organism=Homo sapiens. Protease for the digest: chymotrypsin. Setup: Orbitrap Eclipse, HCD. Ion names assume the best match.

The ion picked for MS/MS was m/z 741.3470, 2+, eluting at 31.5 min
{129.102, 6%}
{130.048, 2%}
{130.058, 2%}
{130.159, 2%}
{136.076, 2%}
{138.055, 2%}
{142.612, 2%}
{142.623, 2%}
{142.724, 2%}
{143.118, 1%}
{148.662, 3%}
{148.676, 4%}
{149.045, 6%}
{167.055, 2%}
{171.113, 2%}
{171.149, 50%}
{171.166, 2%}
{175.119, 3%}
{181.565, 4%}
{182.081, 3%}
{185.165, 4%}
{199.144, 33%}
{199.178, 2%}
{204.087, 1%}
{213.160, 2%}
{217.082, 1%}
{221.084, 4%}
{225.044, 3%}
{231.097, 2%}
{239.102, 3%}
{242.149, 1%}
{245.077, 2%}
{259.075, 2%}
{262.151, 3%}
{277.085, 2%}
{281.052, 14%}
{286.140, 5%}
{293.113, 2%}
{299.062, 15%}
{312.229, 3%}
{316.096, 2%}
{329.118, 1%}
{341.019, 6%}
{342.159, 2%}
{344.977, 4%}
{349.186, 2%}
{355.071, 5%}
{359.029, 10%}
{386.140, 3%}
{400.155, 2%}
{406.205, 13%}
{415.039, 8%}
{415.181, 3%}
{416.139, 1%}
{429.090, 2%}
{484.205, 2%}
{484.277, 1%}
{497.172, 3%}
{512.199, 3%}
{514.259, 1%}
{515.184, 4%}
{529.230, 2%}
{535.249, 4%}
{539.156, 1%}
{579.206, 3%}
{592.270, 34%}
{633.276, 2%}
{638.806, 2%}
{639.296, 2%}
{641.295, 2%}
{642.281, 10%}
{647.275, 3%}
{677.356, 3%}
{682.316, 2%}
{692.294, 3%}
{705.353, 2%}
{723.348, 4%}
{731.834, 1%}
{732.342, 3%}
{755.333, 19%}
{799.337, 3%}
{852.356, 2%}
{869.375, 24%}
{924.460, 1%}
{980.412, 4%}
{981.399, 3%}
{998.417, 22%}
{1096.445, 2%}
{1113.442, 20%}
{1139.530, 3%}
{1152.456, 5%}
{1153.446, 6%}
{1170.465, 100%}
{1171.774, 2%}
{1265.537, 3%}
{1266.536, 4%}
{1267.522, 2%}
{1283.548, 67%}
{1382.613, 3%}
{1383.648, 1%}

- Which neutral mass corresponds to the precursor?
  The expression (m/z − 1.00728) × 2 evaluates to 1480.679 Da.

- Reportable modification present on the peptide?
  Negative.

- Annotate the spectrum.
  y1 175.119, y2 262.151, y3 349.186, y4 406.205, y5 535.249, y6 592.270, y7 755.333, y8 869.375, y9 998.417, y10 1113.442, y11 1170.465, y12 1283.548, y12^2 642.281, y13 1382.613, b2 199.144, b3 312.229, b5 484.277, y8-NH3 852.356, y9-H2O 980.412, y9-NH3 981.399, y11-H2O 1152.456, y11-NH3 1153.446, y12-H2O 1265.537, y12-NH3 1266.536, y12-H2O^2 633.276, a2 171.149, parent-H2O^2 732.342, internal-IG-CO 143.118, internal-IG 171.113, internal-VI-CO 185.165, internal-VI 213.160, internal-DE-CO 217.082, internal-DE 245.077, internal-IGD 286.140, internal-IGDE 415.181, internal-GDEN 416.139, imm. Y 136.076

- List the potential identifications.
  {"VVIGDENYGEGSSR": 0.99}

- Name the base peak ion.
  The peak at m/z 1170.465 is y11: the last 11 residues (GDENYGEGSSR), charge 1+.

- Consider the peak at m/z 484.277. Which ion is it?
  The identity of the m/z 484.277 peak is b5: the first 5 residues (VVIGD), charge 1+.